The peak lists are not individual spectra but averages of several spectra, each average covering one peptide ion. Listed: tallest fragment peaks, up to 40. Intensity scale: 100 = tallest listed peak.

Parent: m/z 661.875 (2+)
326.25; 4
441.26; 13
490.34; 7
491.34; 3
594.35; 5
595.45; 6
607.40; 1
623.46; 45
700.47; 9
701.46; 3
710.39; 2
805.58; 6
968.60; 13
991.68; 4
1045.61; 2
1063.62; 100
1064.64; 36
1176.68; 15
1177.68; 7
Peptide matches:
  RVVPGNPLDDIK, 0.90
Modified residues: none
Chemical formula: C58H99N17O18
Monoisotopic mass: 1321.7354 Da
Intensity explained: 88%
Cleavages seen: 5 of 11
Identified fragments:
490.34  y4
595.45  a6
623.46  b6
700.47  y6
701.46  y6 isotope
805.58  a8
968.60  y9
1045.61  b10-H2O
1063.62  b10
1064.64  b10 isotope
1176.68  b11
1177.68  b11 isotope

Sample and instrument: Origin (species): Zea mays. Fragmentation was done with HCD. Expect fragment mass errors of up to 0.5 m/z.